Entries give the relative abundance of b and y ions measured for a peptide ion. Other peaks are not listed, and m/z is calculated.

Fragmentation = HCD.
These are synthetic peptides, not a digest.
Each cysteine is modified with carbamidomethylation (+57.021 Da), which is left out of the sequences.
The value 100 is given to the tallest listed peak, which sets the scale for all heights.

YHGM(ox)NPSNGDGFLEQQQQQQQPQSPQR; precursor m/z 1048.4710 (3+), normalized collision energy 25
175.119 = 4 [y1]
301.130 = 2 [b2]
303.178 = 2 [y2]
356.690 = 1 [y6 2+]
400.230 = 32 [y3]
487.262 = 22 [y4]
612.808 = 1 [y10 2+]
615.321 = 2 [y5]
619.229 = 9 [b5]
647.251 = 2 [b12 2+]
676.837 = 2 [y11 2+]
712.374 = 100 [y6]
740.866 = 5 [y12 2+]
768.315 = 3 [b14 2+]
803.314 = 1 [b7]
804.896 = 4 [y13 2+]
832.344 = 2 [b15 2+]
840.432 = 18 [y7]
869.417 = 2 [y14 2+]
896.373 = 4 [b16 2+]
917.357 = 5 [b8]
960.402 = 5 [b17 2+]
968.491 = 13 [y8]
1024.432 = 6 [b18 2+]
1088.461 = 8 [b19 2+]
1089.405 = 7 [b10]
1096.549 = 12 [y9]
1152.490 = 14 [b20 2+]
1216.520 = 31 [b21 2+]
1224.608 = 8 [y10]
1263.092 = 3 [y22 2+]
1293.495 = 6 [b12]
1329.075 = 4 [b23 2+]
1352.667 = 7 [y11]
1372.591 = 5 [b24 2+]
1406.579 = 7 [b13]
1535.622 = 6 [b14]
1663.681 = 2 [b15]

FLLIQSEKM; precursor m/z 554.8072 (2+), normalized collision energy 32
150.058 = 8 [y1]
261.160 = 82 [b2]
278.153 = 19 [y2]
368.189 = 1 [y6 2+]
374.244 = 25 [b3]
407.196 = 7 [y3]
487.328 = 2 [b4]
494.228 = 26 [y4]
622.286 = 34 [y5]
735.371 = 53 [y6]
848.455 = 100 [y7]
961.539 = 15 [y8]

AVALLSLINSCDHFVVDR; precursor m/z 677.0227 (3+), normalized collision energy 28
171.113 = 46 [b2]
175.119 = 18 [y1]
242.150 = 69 [b3]
355.234 = 30 [b4]
389.214 = 9 [y3]
468.318 = 9 [b5]
488.283 = 10 [y4]
567.753 = 10 [y9 2+]
624.775 = 32 [y10 2+]
681.317 = 49 [y11 2+]
737.859 = 39 [y12 2+]
772.410 = 14 [y6]
781.375 = 100 [y13 2+]
837.917 = 79 [y14 2+]
894.459 = 18 [y15 2+]
929.978 = 34 [y16 2+]
1134.500 = 13 [y9]
1248.543 = 11 [y10]

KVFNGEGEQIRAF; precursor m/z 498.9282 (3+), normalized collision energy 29
166.086 = 23 [y1]
228.171 = 11 [b2]
237.123 = 8 [y2]
245.145 = 2 [b4 2+]
253.658 = 3 [y4 2+]
273.655 = 3 [b5 2+]
317.687 = 10 [y5 2+]
338.177 = 5 [b6 2+]
366.687 = 3 [b7 2+]
375.239 = 16 [b3]
382.208 = 2 [y6 2+]
393.224 = 52 [y3]
410.719 = 3 [y7 2+]
431.209 = 5 [b8 2+]
489.282 = 8 [b4]
495.238 = 3 [b9 2+]
506.309 = 90 [y4]
546.303 = 22 [b5]
560.773 = 1 [y10 2+]
629.831 = 11 [b11 2+]
634.367 = 100 [y5]
665.349 = 11 [b12 2+]
675.346 = 29 [b6]
732.367 = 28 [b7]
763.410 = 10 [y6]
820.431 = 34 [y7]
861.410 = 19 [b8]
989.469 = 8 [b9]
1006.495 = 1 [y9]

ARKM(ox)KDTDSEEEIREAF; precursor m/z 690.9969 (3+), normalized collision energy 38
166.086 = 61 [y1]
228.146 = 22 [b2]
237.123 = 9 [y2]
316.189 = 14 [b5 2+]
356.240 = 21 [b3]
373.703 = 16 [b6 2+]
424.226 = 14 [b7 2+]
481.740 = 25 [b8 2+]
503.276 = 9 [b4]
522.267 = 44 [y4]
525.256 = 14 [b9 2+]
589.777 = 13 [b10 2+]
631.371 = 6 [b5]
635.351 = 100 [y5]
654.298 = 7 [b11 2+]
718.820 = 8 [b12 2+]
764.394 = 75 [y6]
775.362 = 3 [b13 2+]
847.445 = 4 [b7]
853.412 = 3 [b14 2+]
893.436 = 97 [y7]
917.934 = 5 [b15 2+]
1022.479 = 43 [y8]
1109.511 = 68 [y9]
1224.538 = 21 [y10]
1325.586 = 10 [y11]
1440.613 = 3 [y12]

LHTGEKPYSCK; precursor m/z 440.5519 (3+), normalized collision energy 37
147.113 = 25 [y1]
251.150 = 100 [b2]
307.143 = 57 [y2]
327.649 = 37 [y5 2+]
352.198 = 10 [b3]
394.175 = 84 [y3]
484.729 = 5 [y8 2+]
535.253 = 18 [y9 2+]
557.239 = 54 [y4]
654.292 = 74 [y5]
782.387 = 10 [y6]

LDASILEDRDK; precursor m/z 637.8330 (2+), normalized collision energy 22
147.113 = 9 [y1]
229.118 = 13 [b2]
262.140 = 3 [y2]
300.155 = 11 [b3]
387.187 = 12 [b4]
388.201 = 1 [y6 2+]
418.241 = 23 [y3]
444.743 = 2 [y7 2+]
488.259 = 10 [y8 2+]
500.271 = 13 [b5]
523.777 = 100 [y9 2+]
533.268 = 12 [y4]
564.780 = 2 [b10 2+]
581.291 = 18 [y10 2+]
613.356 = 5 [b6]
662.310 = 27 [y5]
742.398 = 2 [b7]
775.394 = 52 [y6]
857.425 = 11 [b8]
888.479 = 17 [y7]
975.511 = 12 [y8]
1013.526 = 1 [b9]
1046.548 = 9 [y9]
1128.553 = 11 [b10]
1161.575 = 3 [y10]

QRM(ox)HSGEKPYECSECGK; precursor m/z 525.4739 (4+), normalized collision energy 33
147.113 = 31 [y1]
204.134 = 44 [y2]
285.134 = 44 [b4 2+]
328.650 = 30 [b5 2+]
364.165 = 65 [y3]
370.639 = 13 [y6 2+]
410.861 = 18 [b10 3+]
432.202 = 13 [b3]
453.875 = 18 [b11 3+]
493.208 = 19 [y4]
565.218 = 25 [y9 2+]
580.240 = 68 [y5]
722.298 = 44 [y12 2+]
740.270 = 100 [y6]
765.814 = 87 [y13 2+]
869.313 = 56 [y7]
1032.376 = 14 [y8]
1129.429 = 47 [y9]